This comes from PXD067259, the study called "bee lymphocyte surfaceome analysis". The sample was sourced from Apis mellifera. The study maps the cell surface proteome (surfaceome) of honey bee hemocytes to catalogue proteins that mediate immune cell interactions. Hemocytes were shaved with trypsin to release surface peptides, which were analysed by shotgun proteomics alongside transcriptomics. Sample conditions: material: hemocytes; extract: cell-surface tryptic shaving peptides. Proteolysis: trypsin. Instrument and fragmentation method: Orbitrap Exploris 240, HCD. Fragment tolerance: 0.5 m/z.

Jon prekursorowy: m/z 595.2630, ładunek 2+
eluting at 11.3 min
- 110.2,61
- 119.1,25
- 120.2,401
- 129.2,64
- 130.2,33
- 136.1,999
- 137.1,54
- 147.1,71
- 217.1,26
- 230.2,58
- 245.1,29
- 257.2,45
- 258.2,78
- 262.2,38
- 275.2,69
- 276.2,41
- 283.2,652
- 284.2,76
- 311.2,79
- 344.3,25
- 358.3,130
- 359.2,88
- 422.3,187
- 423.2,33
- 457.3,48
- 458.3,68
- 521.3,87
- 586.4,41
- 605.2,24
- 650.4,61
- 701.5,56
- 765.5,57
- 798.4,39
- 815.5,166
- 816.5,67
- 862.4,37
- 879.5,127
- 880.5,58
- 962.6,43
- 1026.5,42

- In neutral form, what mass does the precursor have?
  1188.511 Da = 2 × (m/z − 1.00728).

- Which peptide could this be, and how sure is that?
  1) YFNDEVM(ox)QK | 0.99

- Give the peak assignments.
  immonium F at 120.2 | y1-H2O at 129.2 | y1 at 147.1 | y2-H2O at 257.2 | y2-NH3 at 258.2 | y2 at 275.2 | a2 at 283.2 | b2 at 311.2 | y3 at 422.3 | y3 isotope at 423.2 | y4 at 521.3 | p-H2O 2+ at 586.4 | y5 at 650.4 | y6 at 765.5 | y7-NH3 at 862.4 | y7 at 879.5 | y7 isotope at 880.5